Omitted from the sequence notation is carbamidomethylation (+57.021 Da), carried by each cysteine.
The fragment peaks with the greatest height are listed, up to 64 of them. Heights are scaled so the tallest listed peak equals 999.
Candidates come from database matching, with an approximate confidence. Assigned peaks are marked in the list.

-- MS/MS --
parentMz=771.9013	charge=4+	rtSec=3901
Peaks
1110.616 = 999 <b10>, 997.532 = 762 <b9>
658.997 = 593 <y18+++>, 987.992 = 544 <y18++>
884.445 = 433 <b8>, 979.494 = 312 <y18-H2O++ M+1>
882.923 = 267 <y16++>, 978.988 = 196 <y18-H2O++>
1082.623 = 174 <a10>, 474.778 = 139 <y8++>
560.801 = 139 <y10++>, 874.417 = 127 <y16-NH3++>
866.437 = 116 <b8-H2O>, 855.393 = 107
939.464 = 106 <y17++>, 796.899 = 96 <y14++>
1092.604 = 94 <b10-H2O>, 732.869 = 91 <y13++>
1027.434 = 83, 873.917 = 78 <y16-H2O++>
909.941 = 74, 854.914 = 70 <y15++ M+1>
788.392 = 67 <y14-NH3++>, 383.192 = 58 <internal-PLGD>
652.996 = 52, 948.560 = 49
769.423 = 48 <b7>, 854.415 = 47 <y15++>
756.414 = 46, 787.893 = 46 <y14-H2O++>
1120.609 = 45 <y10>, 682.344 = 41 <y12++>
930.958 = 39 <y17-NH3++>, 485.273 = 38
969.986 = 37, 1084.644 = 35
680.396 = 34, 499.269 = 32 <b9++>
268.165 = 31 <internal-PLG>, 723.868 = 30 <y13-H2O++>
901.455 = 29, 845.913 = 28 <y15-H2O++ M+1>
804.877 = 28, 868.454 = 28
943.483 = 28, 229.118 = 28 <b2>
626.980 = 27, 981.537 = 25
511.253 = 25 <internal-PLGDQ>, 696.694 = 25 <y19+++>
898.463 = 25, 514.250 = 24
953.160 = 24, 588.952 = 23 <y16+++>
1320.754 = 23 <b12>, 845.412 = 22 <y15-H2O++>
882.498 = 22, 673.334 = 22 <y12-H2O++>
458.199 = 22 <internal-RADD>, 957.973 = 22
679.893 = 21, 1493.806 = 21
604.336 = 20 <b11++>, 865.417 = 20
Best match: EVVVRADDLLPLGDQTQDGDFGSRLRGR, 90%
Theoretical neutral mass: 3083.5748 Da; Precursor error: +0.4 ppm; Bond coverage: 13 of 27; Source protein: U4/U6.U5 tri-snRNP-associated protein 1 (SART1, O43290); Protein positions: 415-442; Precursor neutral mass: 3083.576 Da; Order taken from the database: E1-V2, V3-D7, Q17-D18, G19-D20, F21-R28

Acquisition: The sample was sourced from Homo sapiens. The enzyme used for digestion was trypsin. The method of fragmentation was HCD.